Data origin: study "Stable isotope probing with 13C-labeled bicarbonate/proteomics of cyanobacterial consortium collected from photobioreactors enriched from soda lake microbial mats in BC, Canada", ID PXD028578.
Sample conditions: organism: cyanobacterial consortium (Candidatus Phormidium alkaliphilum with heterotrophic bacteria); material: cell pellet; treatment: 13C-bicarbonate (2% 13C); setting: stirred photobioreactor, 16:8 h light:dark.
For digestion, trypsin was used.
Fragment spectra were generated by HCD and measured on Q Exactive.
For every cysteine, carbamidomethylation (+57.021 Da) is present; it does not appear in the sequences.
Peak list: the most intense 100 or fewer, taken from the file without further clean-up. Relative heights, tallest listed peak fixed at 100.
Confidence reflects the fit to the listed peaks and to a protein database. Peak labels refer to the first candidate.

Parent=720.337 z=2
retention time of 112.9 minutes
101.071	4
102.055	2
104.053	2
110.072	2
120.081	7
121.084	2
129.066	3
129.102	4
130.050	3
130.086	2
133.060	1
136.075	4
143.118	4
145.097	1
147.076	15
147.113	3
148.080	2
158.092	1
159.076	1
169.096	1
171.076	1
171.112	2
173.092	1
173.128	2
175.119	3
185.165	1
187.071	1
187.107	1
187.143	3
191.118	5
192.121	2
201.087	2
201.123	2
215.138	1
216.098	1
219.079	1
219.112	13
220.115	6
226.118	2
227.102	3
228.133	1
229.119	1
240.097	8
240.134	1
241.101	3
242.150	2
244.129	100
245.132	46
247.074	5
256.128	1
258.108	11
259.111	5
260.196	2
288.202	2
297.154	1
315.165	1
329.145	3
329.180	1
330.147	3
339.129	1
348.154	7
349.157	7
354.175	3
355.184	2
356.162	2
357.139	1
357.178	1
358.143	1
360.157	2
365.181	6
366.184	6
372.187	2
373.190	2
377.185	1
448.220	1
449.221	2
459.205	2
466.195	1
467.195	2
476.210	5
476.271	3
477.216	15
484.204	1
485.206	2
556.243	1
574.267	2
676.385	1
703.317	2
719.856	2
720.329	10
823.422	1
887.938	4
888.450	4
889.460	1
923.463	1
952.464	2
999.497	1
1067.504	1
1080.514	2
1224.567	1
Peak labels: b2+ (247.074); y1-H2O+ (129.102); imm(Q) (101.071); y1+ (147.113); y4+ (476.271); y8+ (952.464); y1-NH3+ (130.086); b3+ (360.157); imm(M) (104.053); imm(E) (102.055); y2+ (260.196); y9+ (1080.514); y6+ (676.385); y7+ (823.422); a2+ (219.079)
Candidate peptides: {"MDLQEM[Oxidation]TVSELK": 0.90}
Modifications: oxidation on M6; Chemical formula: C59H102N14O23S2; Theoretical neutral mass: 1438.6684 Da; Matched intensity: 8%; Neutral mass: 1438.659 Da; Specificity: one end was not made by the enzyme; Residues whose order the peaks leave open: M1-D2, T7-V8, S9-E10